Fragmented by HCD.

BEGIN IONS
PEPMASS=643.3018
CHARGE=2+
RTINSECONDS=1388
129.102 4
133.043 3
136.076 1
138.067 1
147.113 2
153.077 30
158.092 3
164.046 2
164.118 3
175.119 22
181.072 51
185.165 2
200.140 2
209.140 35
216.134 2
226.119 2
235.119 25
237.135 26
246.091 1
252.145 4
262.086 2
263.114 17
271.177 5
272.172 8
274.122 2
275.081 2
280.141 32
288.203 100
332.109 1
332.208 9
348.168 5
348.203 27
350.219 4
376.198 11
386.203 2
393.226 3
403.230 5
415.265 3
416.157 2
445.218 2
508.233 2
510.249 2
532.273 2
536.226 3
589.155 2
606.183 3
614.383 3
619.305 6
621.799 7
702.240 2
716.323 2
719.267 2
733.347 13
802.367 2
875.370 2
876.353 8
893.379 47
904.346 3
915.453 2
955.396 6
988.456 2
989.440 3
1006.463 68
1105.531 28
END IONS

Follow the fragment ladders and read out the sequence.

The precursor appears at m/z 643.3018 with charge 2+; its neutral mass is 1284.589 Da.

In the y series, reading runs from the C-terminus and begins at water plus a proton (19.018):
y1 175.119: +156.101 = R
y2 288.203: +113.084 = L/I
y3 403.230: +115.027 = D
y4 532.273: +129.043 = E
y5 619.305: +87.032 = S
y6 733.347: +114.042 = N
y7 893.379: +160.032 = C(+57.02)
y8 1006.463: +113.084 = L/I
y9 1105.531: +99.068 = V
What remains between the final y ion and the whole peptide (MH+)? 180.07 = H with the terminal +43.01

Start at 1.007 (a proton) and follow the b series from the N-terminus:
b1 181.072: +180.065 = H with the terminal +43.01
b2 280.141: +99.069 = V
b3 393.226: +113.085 = L/I

This spectrum was matched to [+43.0058]-HVLC[+57.0215]NSEDIR, which has a computed mass of 1284.588 Da. Note that the steps do not separate L from I.

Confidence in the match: almost certain
Fragment matches: y1 (175.12), y2 (288.20), y3 (403.23), y4 (532.27), y5 (619.31), y6 (733.35), y7 (893.38), y8 (1006.46), y9 (1105.53), b1 (181.07), b2 (280.14), b3 (393.23), y1-17 (158.09), y2-17 (271.18), y3-17 (386.20), y6-17 (716.32), y7-18 (875.37), y7-17 (876.35), y8-18 (988.46), y8-17 (989.44), a1 (153.08), a2 (252.15), int. LC[+57.0215] (274.12), int. C[+57.0215]N (275.08), int. SED (332.11), immonium C(cam) (133.04)